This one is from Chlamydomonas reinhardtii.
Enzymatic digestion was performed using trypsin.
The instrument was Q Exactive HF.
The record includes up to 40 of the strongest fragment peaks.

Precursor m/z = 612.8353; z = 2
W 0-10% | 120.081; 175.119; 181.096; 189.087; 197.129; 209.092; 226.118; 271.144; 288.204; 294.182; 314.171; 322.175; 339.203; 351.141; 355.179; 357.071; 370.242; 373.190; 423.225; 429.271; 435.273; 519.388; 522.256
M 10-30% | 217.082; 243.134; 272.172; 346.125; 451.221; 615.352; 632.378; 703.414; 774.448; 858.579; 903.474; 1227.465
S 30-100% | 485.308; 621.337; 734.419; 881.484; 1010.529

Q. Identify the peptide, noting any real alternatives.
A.
  [Gln->pyro-Glu]-QPIEAAFPQLK [99%]

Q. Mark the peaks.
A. 485.308 [y4]; 703.414 [y6]; 632.378 [y5]; 774.448 [y7]; 615.352 [y5-17]; 451.221 [b4]; 522.256 [b5]; 294.182 [a3]; 339.203 [int PQL]; 314.171 [int IEA]; 209.092 [b2]; 120.081 [F immonium]; 370.242 [y3-18]; 423.225 [a4]; 181.096 [a2]; 322.175 [b3]; 373.190 [int FPQ]

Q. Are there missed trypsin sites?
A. No missed cleavages.

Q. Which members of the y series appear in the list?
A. y4, y5, y6 and y7.